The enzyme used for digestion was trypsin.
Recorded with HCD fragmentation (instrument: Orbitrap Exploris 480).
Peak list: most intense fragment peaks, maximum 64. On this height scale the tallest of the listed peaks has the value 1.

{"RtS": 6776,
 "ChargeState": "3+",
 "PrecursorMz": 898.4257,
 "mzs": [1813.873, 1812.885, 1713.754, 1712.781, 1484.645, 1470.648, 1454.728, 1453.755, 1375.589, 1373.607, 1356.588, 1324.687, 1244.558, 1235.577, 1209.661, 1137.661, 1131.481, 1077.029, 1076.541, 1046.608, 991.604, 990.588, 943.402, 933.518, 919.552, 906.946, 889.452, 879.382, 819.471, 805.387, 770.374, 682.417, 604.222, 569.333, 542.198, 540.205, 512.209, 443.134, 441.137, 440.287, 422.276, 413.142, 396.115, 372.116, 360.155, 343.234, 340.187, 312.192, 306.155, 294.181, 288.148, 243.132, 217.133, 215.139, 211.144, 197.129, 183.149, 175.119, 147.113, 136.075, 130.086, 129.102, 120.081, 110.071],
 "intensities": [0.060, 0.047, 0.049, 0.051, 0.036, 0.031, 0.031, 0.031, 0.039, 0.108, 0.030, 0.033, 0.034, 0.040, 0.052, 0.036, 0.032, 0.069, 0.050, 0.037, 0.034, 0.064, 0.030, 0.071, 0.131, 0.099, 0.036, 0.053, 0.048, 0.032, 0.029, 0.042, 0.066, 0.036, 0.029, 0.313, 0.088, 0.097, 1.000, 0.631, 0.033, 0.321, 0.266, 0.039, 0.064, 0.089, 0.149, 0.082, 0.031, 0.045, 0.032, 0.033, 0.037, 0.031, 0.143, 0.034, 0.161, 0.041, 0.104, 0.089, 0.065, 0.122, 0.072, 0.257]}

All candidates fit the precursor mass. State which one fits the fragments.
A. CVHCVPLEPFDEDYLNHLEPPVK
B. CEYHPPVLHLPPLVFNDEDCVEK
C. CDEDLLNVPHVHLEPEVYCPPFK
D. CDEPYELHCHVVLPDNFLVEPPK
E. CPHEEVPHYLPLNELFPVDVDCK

CVHCVPLEPFDEDYLNHLEPPVK, listed as A. Matches among the b and y ions: 15 for A, 2 for B, 3 for C, 3 for D and 1 for E.

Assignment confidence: 99%
Annotation:
m/z 440.29: y4
m/z 110.07: imm. H
m/z 340.19: int. PLE
m/z 129.10: y1-H2O
m/z 147.11: y1
m/z 906.95: y15++
m/z 343.23: y3
m/z 136.08: imm. Y
m/z 120.08: imm. F
m/z 933.52: y8
m/z 130.09: y1-NH3
m/z 360.16: int. PFD
m/z 1813.87: y15 isotope
m/z 1209.66: y10
m/z 1076.54: y18++
m/z 819.47: y7
m/z 1812.89: y15
m/z 294.18: int. PPV
m/z 682.42: y6
m/z 1046.61: y9
m/z 569.33: y5
m/z 1484.65: b13
m/z 422.28: y4-H2O
m/z 1324.69: y11
m/z 1453.76: y12